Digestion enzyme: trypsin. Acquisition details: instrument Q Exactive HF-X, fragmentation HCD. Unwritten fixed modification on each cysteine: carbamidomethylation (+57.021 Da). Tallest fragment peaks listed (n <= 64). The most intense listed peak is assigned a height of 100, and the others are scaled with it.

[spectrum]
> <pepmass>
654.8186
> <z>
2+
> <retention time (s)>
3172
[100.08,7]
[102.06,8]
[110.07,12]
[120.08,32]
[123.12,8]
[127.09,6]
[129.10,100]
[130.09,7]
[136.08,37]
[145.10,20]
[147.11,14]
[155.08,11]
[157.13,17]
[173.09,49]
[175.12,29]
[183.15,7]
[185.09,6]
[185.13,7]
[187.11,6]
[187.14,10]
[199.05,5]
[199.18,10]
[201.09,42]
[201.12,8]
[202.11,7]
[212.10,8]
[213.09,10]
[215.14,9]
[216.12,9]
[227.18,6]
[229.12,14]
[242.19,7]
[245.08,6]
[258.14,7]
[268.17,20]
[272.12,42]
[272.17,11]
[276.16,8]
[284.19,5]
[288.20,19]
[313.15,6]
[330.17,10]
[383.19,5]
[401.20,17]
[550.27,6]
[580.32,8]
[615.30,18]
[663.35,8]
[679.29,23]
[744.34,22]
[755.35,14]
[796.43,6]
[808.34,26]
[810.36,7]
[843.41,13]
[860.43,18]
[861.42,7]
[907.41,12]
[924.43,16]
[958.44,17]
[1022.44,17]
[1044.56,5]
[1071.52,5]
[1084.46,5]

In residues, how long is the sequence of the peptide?
11 residues long.

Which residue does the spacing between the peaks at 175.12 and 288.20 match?
Observed 113.08, residue mass 113.08, matched to leucine or isoleucine (L/I).

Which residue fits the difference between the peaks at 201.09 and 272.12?
The gap comes to 71.03. The residue that fits is alanine (A), residue mass 71.04.

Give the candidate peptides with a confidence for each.
AEAINM(ox)LM(ox)DLR
Conf.: 99%

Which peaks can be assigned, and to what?
mz,ion
175.12,y1
288.20,y2
550.27,y4
663.35,y5
924.43,y7
201.09,b2
272.12,b3
860.43,y7-CH4SO
907.41,y7-NH3
1044.56,y9-CH4SO
173.09,a2
102.06,immonium E

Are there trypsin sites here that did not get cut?
Zero missed sites.

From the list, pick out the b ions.
b2 and b3.